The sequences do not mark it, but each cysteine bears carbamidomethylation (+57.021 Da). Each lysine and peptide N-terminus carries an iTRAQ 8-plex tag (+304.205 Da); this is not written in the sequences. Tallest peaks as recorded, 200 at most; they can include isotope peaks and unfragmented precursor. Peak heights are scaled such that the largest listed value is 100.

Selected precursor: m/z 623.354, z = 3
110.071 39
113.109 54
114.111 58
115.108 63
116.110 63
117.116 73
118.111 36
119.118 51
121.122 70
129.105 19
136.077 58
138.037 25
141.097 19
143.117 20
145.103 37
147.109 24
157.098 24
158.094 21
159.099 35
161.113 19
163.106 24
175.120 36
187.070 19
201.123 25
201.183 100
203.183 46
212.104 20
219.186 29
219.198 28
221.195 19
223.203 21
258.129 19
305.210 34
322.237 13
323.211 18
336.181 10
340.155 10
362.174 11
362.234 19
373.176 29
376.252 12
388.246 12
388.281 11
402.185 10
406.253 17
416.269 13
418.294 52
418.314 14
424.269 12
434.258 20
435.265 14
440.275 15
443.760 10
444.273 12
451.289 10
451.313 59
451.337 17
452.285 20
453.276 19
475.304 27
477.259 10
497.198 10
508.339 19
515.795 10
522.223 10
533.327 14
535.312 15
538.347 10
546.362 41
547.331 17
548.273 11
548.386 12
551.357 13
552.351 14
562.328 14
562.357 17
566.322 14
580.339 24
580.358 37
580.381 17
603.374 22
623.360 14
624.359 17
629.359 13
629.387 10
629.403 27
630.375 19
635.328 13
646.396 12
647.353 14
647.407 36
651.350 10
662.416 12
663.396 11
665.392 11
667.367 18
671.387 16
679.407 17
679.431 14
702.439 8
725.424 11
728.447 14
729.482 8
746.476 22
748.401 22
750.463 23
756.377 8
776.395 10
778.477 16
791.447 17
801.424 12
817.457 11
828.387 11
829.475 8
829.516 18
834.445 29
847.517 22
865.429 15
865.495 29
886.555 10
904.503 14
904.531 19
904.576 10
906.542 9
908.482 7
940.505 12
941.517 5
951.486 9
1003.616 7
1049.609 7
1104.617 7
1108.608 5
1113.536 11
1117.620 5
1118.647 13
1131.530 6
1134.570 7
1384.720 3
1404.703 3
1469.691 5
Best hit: LGATVTGVDAVEK (high, 99%)
Modified residues: only the fixed ones
Elemental formula: C68[13C]14H142N20[15N]2O26
Monoisotopic mass: 1867.0876 Da
Explained intensity: 37%
Source protein: Ubiquinone biosynthesis O-methyltransferase, mitochondrial (COQ3, A0A444YEY0)
Position in protein: 134-146
Measured neutral mass: 1867.040 Da
Peak assignments: y1 451.313, y2 580.358, y3 679.431, y4 750.463, y5 865.495, b1 418.294, b2 475.304, b3 546.362, b4 647.407, b5 746.476, b6 847.517, b7 904.531, b8 1003.616, b9 1118.647, y2-H2O 562.357, y3-NH3 662.416, y8-H2O 1104.617, b4-H2O 629.403, b5-H2O 728.447, b6-H2O 829.516, b7-H2O 886.555, parent+++ 623.360, int TGVD 373.176, whole tag 305.210, reporter ion 113.109, reporter ion 114.111, reporter ion 115.108, reporter ion 116.110, reporter ion 117.116, reporter ion 118.111, reporter ion 119.118, reporter ion 121.122

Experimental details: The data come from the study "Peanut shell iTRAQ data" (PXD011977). The sample comes from Arachis hypogaea. Recorded for this sample: run type: fraction series; material: shell; extract: high-pH reversed-phase peptide fraction; itraq channels: mixed treatment conditions. Digestion enzyme: trypsin. Instrument = TripleTOF 5600.